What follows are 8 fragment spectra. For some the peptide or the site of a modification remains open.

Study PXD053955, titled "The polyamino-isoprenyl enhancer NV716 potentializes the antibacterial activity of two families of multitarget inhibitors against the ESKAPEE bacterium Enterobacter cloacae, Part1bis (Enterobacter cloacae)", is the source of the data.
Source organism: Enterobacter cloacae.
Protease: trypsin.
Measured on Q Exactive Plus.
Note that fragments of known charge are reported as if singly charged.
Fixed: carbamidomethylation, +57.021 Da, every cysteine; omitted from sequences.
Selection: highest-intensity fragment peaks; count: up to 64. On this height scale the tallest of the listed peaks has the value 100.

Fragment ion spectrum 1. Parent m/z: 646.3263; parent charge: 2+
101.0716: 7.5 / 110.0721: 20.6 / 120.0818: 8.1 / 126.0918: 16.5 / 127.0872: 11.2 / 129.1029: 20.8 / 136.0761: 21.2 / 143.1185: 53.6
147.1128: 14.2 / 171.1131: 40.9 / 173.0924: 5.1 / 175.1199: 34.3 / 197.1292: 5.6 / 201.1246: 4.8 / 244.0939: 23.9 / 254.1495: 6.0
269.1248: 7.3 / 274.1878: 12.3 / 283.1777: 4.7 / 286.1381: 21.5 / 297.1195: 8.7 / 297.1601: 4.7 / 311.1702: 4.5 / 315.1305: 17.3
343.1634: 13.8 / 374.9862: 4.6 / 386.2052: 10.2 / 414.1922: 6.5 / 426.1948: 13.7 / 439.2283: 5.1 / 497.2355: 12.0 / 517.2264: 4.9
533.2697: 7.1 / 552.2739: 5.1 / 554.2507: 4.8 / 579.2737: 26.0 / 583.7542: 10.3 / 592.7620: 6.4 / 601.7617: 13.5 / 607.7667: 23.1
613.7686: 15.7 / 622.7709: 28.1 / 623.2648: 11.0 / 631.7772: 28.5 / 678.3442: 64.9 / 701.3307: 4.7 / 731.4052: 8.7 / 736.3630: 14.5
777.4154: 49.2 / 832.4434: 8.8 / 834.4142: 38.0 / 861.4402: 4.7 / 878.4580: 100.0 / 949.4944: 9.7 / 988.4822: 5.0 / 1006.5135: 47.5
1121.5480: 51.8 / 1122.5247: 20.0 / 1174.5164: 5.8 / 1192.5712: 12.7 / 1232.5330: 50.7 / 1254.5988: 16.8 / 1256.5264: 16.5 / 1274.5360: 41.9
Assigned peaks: 175.1199 [y1 +R]; 579.2737 [y5]; 678.3442 [y6 +V]; 777.4154 [y7 +V]; 878.4580 [y8 +T]; 949.4944 [y9 +A]; 1006.5135 [y10 +G]; 1121.5480 [y11 +D]; 1192.5712 [y12 +A]; 171.1131 [b2 +VA]; 286.1381 [b3 +D]; 343.1634 [b4 +G]; 414.1922 [b5 +A]; 861.4402 [y8-NH3]; 552.2739 [y11-H2O(2+)]; 497.2355 [b6-H2O]; 143.1185 [a2]; 386.2052 [a5]; 173.0924 [internal AT]; 201.1246 [internal TV]; 244.0939 [internal ADG]; 315.1305 [internal ADGA]
Interpretation: VADGATVVS(fo)TSTR
Chance of being right: 0.25
Other candidates: VADGATVVSTS(fo)TR (0.25); VADGATVVSTST(fo)R (0.20); VADGATVVST(fo)STR (0.20)

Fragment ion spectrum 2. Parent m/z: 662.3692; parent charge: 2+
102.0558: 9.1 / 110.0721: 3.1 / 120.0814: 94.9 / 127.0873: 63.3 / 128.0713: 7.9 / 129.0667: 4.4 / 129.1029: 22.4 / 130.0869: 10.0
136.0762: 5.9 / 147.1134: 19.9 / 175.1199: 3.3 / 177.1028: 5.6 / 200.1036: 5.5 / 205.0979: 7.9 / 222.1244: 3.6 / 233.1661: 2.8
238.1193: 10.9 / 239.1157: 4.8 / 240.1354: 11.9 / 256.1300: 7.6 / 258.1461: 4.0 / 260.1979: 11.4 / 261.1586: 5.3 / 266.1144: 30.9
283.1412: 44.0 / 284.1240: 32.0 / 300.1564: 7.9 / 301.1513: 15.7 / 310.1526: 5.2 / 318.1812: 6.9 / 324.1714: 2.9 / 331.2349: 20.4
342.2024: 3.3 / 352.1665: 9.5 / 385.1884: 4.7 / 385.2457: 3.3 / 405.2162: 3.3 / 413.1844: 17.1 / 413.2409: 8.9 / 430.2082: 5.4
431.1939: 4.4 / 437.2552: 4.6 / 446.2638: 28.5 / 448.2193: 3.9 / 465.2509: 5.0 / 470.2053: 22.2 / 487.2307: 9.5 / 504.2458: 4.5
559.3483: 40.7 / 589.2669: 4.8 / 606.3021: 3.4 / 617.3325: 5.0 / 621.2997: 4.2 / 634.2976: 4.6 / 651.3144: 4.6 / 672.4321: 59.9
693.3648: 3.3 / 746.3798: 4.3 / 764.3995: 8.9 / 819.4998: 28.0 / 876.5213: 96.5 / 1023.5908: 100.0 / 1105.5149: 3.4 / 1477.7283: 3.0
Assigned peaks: 147.1134 [y1 +K]; 260.1979 [y2 +L]; 331.2349 [y3 +A]; 446.2638 [y4 +D]; 559.3483 [y5 +L]; 672.4321 [y6 +L]; 819.4998 [y7 +F]; 876.5213 [y8 +G]; 1023.5908 [y9 +F]; 301.1513 [b2 +EK(carb)]; 448.2193 [b3 +F]; 129.1029 [y1-H2O]; 130.0869 [y1-NH3]; 283.1412 [b2-H2O]; 284.1240 [b2-NH3]; 430.2082 [b3-H2O]; 431.1939 [b3-NH3]; 487.2307 [b4-H2O]; 634.2976 [b5-H2O]; 102.0558 [a1]; 177.1028 [internal FG-CO]; 205.0979 [internal FG]; 233.1661 [internal FL-CO]; 261.1586 [internal FL]; 300.1564 [internal LDA]; 318.1812 [internal GFL]; 342.2024 [internal LLD]; 352.1665 [internal FGF]; 413.2409 [internal LLDA]; 465.2509 [internal FGFL]; 120.0814 [imm(F)]
Interpretation: EK(carb)FGFLLDALK
Chance of being right: 0.90
Bonds covered: 9 of 10

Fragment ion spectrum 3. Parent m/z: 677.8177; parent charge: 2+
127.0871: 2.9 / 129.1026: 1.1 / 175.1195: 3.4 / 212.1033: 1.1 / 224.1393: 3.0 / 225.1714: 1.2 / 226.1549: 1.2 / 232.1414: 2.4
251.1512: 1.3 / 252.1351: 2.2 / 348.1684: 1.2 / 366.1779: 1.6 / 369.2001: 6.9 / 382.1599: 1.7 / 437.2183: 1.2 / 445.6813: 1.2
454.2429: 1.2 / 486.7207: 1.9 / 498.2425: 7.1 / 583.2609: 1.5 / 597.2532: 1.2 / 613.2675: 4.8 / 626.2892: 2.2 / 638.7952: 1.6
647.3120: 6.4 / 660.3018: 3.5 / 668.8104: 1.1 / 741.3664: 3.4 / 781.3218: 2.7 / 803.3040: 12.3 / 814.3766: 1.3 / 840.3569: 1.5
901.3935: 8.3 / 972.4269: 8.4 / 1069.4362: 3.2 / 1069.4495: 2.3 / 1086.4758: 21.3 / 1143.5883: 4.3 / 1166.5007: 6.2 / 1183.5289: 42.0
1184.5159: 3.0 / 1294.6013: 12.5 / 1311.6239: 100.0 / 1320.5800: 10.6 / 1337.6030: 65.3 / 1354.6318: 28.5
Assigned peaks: 175.1195 [y1 +R]; 232.1414 [y2 +G]; 369.2001 [y3 +H]; 498.2425 [y4 +E]; 613.2675 [y5 +D]; 741.3664 [y6 +K]; 901.3935 [y7 +C]; 972.4269 [y8 +A]; 486.7207 [y8(2+)]; 1086.4758 [y9 +N]; 1183.5289 [y10 +P]; 454.2429 [b4]; 1069.4495 [y9-NH3]; 1166.5007 [y10-NH3]; 583.2609 [y10-H2O(2+)]; 251.1512 [b2-H2O]; 252.1351 [b2-NH3]; 366.1779 [b3-NH3]; 437.2183 [b4-NH3]; 668.8104 [prec-H2O(2+)]; 1354.6318 [prec]
Interpretation: (carb)-KPNACKDEHGR
Chance of being right: 0.45
Other candidates: K(carb)PNACKDEHGR (0.45)
From protein: Inosine-5'-monophosphate dehydrogenase (guaB, A0A330EP11)

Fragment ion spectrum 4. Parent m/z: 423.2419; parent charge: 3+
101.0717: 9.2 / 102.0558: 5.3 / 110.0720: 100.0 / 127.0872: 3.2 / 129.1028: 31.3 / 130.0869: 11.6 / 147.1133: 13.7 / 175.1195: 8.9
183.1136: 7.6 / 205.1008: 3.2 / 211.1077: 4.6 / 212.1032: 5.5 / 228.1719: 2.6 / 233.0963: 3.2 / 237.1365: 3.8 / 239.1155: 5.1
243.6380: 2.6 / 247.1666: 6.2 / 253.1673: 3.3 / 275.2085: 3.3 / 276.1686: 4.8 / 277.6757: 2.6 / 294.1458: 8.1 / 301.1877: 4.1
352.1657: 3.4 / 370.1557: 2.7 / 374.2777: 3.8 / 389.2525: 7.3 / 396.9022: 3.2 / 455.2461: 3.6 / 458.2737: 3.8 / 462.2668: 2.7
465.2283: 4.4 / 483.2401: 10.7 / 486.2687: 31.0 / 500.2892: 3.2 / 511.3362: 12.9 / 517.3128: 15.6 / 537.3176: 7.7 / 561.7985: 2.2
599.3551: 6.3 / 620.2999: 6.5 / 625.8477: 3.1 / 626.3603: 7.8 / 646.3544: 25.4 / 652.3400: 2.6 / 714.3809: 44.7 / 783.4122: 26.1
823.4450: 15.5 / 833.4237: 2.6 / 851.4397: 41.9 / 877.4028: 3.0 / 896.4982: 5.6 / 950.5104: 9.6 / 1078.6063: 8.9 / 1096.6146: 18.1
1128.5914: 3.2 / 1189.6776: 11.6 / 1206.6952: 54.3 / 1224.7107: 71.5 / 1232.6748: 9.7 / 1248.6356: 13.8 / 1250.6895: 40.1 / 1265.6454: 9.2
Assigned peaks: 147.1133 [y1 +K]; 277.6757 [y4(2+) +HVK(carb)]; 486.2687 [b4]; 243.6380 [b4(2+)]; 599.3551 [b5 +I]; 714.3809 [b6 +D]; 851.4397 [b7 +H]; 950.5104 [b8 +V]; 129.1028 [y1-H2O]; 130.0869 [y1-NH3]; 301.1877 [y2-NH3]; 537.3176 [y4-NH3]; 652.3400 [y5-NH3]; 253.1673 [b2-NH3]; 127.0872 [b2-NH3(2+)]; 833.4237 [b7-H2O]; 458.2737 [a4]; 823.4450 [a7]; 352.1657 [internal DHV]; 102.0558 [imm(E)]; 110.0720 [imm(H)]
Interpretation: LRSEIDHVK(carb)K
Chance of being right: 0.85
Bonds covered: 6 of 9

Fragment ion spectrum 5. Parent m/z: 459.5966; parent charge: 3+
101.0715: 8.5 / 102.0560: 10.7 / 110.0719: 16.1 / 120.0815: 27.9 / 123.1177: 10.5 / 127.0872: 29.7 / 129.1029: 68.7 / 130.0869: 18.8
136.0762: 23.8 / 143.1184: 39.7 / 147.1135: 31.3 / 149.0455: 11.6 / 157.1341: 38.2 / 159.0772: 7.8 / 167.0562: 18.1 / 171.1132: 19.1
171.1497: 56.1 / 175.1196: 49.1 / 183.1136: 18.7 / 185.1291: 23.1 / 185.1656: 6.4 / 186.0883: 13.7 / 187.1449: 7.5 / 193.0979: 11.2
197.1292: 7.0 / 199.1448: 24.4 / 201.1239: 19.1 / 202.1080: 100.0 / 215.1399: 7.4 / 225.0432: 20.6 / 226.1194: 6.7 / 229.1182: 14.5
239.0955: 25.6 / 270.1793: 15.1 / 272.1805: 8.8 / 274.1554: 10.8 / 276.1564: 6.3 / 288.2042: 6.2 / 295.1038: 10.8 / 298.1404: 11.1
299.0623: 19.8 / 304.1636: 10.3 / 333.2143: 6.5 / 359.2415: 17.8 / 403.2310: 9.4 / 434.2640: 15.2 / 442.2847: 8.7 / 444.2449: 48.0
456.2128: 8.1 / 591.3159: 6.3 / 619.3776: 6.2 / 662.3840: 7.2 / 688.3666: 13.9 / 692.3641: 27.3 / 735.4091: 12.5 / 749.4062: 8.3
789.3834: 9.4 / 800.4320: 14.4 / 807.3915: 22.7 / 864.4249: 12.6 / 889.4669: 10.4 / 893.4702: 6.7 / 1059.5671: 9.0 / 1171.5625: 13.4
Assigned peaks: 147.1135 [y1 +K]; 333.2143 [y3 +SV]; 434.2640 [y4 +T]; 662.3840 [y6 +GK(carb)]; 893.4702 [y9 +GSS]; 199.1448 [b2 +VV]; 270.1793 [b3 +A]; 129.1029 [y1-H2O]; 130.0869 [y1-NH3]; 171.1497 [a2]
Interpretation: VVALTGSSGK(carb)TSVK
Chance of being right: 0.75

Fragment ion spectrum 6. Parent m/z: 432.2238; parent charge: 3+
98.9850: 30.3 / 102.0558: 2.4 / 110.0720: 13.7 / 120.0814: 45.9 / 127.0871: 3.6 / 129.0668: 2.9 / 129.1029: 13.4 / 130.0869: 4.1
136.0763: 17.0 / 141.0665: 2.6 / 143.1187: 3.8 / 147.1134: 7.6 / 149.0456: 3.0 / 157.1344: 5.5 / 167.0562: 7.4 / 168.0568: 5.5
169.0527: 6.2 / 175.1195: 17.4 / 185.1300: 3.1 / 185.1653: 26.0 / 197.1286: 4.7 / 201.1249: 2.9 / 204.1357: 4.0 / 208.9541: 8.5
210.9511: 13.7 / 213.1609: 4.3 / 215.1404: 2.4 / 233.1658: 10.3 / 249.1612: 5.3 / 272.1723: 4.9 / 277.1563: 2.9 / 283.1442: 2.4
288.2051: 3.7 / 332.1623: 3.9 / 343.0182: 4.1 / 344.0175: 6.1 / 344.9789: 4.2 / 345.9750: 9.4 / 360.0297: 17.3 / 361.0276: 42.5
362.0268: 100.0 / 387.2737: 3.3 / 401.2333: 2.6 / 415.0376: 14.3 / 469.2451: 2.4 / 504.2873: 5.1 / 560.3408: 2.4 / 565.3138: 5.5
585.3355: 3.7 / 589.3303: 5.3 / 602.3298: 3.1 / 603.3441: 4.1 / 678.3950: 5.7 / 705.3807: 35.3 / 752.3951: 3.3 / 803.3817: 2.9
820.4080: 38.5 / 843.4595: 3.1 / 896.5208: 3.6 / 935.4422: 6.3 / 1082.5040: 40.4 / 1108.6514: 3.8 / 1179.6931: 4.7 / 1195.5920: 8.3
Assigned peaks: 175.1195 [y1 +R]; 272.1723 [y2 +P]; 705.3807 [y5 +NYR]; 820.4080 [y6 +N(deam)]; 935.4422 [y7 +D]; 1082.5040 [y8 +F]; 1195.5920 [y9 +I]; 213.1609 [b2 +VI]; 803.3817 [y6-NH3]; 185.1653 [a2]; 120.0814 [imm(F)]; 136.0763 [imm(Y)]
Interpretation: VIFDN(deam)NYRPR
Chance of being right: 0.98
Bonds covered: 7 of 9

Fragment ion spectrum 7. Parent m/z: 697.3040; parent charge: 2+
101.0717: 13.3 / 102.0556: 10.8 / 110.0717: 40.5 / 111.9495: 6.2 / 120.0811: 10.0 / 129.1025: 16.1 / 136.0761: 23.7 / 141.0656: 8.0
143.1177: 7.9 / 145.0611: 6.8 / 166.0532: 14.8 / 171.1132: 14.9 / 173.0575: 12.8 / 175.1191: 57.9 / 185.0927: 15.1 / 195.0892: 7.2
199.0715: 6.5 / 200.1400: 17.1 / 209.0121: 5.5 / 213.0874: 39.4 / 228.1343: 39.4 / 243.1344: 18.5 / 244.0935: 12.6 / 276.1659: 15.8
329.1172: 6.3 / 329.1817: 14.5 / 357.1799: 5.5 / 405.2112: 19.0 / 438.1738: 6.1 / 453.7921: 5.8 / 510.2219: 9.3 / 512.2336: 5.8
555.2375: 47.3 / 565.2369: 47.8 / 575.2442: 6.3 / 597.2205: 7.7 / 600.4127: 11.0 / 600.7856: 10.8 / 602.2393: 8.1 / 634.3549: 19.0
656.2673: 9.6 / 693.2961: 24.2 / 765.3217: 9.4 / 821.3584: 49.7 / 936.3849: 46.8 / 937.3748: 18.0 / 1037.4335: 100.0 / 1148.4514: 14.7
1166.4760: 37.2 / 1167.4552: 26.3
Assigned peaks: 175.1191 [y1 +R]; 276.1659 [y2 +T]; 405.2112 [y3 +E]; 565.2369 [y4 +C]; 693.2961 [y5 +Q]; 821.3584 [y6 +Q]; 936.3849 [y7 +D]; 1037.4335 [y8 +T]; 1166.4760 [y9 +E]; 228.1343 [b3 +GGI]; 357.1799 [b4 +E]; 555.2375 [b6-H2O]; 200.1400 [a3]; 329.1817 [a4]; 143.1177 [internal GI-CO]; 171.1132 [internal GI]; 243.1344 [internal IE]; 244.0935 [internal DQ]; 101.0717 [imm(Q)]; 102.0556 [imm(E)]
Interpretation: GGIETDQQCETR
Chance of being right: 0.99
Bonds covered: 9 of 11 | Peptide ends: one end was not made by the enzyme

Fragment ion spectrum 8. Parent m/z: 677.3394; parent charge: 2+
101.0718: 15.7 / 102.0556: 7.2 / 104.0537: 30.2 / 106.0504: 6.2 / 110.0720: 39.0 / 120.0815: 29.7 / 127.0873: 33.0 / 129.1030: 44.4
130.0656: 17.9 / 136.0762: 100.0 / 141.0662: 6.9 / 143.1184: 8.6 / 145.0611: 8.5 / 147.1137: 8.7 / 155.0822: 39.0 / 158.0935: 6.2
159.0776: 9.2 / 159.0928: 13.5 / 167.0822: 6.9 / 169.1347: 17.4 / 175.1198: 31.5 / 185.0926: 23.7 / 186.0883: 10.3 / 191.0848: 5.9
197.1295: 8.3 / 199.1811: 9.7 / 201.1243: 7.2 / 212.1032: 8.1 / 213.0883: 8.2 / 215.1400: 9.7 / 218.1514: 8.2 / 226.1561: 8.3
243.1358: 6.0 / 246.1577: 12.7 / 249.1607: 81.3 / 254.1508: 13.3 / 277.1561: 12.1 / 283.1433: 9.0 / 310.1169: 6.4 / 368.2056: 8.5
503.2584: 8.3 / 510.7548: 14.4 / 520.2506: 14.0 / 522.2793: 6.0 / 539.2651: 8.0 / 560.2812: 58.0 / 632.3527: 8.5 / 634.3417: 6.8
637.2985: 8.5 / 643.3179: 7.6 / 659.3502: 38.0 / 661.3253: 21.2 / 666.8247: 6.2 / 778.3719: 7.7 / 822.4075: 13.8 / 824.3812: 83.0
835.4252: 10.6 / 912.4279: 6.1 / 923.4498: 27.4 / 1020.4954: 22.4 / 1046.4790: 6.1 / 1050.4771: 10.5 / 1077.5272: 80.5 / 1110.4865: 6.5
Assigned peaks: 147.1137 [y1 +K]; 218.1514 [y2 +A]; 661.3253 [y6]; 824.3812 [y7 +Y]; 923.4498 [y8 +V]; 1020.4954 [y9 +P]; 510.7548 [y9(2+)]; 1077.5272 [y10 +G]; 539.2651 [y10(2+)]; 277.1561 [b2 +YI]; 129.1030 [y1-H2O]; 201.1243 [y2-NH3]; 249.1607 [a2]; 254.1508 [internal GPV]; 101.0718 [imm(Q)]; 102.0556 [imm(E)]; 136.0762 [imm(Y)]
Interpretation: YIGPVYS(fo)EAQAK
Chance of being right: 0.85
Bonds covered: 7 of 11